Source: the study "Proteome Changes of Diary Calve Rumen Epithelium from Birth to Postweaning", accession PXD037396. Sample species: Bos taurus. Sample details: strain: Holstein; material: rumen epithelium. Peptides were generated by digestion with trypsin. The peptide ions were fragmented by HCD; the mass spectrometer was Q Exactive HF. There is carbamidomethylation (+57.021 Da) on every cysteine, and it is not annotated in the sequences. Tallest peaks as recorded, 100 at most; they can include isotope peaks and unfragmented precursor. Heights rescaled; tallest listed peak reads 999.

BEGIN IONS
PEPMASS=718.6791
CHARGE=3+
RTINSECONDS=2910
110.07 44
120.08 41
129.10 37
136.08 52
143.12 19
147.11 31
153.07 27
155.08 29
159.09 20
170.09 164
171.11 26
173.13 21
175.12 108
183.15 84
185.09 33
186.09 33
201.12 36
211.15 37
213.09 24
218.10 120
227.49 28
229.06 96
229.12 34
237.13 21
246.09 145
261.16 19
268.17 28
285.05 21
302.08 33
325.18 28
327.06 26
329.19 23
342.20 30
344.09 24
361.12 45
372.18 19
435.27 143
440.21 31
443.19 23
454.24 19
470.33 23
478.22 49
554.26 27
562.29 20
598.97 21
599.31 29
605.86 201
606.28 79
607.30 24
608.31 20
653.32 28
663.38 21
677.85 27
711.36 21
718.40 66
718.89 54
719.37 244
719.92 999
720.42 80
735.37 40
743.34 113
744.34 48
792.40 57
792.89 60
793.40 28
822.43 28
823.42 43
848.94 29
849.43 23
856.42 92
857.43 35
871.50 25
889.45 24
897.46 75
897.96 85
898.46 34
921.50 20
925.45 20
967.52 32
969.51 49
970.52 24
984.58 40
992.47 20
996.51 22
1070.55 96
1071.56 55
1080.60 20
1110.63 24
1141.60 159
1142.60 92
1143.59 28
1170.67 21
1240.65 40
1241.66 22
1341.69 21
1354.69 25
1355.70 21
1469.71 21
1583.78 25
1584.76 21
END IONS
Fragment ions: y1 175.12, y4 478.22, y5 606.28, y6 743.34, y6++ 372.18, y7 856.42, y8 969.51, y9 1070.55, y10 1141.60, y11 1240.65, y12 1354.69, y12++ 677.85, y13 1469.71, y13++ 735.37, y14 1583.78, y14++ 792.40, y15++ 848.94, y16++ 897.46, b2 246.09, b3 361.12, y10-H2O++ 562.29, b2-NH3 229.06, b3-NH3 344.09, a2 218.10, VA-CO internal 143.12, VA internal 171.11, PL-CO internal 183.15, DP-CO internal 185.09, PL internal 211.15, DP internal 213.09, DPLN internal 440.21, NDNV internal 443.19, PLNDN internal 554.26, PLNDNV internal 653.32, imm H 110.07, y6 isotope 744.34, y14++ isotope 792.89, y14++ 2nd isotope 793.40, y7 isotope 857.43, y16++ isotope 897.96, y16++ 2nd isotope 898.46, y8 isotope 970.52, y9 isotope 1071.56, y10 isotope 1142.60, y10 2nd isotope 1143.59, y12 isotope 1355.70
Likeliest peptide: NMDPLNDNVATLLHQSTDR [very high, 99%]
Modifications: none; Formula: C88H144N28O33S; Monoisotopic mass: 2153.0171 Da; Precursor mass error: -0.8 ppm; From protein: Myosin heavy chain 14 (MYH14, A0AAA9S4Q7); Protein's organism: Bos taurus; Measured neutral mass: 2153.015 Da; Order not shown by the fragments: N1-M2, S16-D18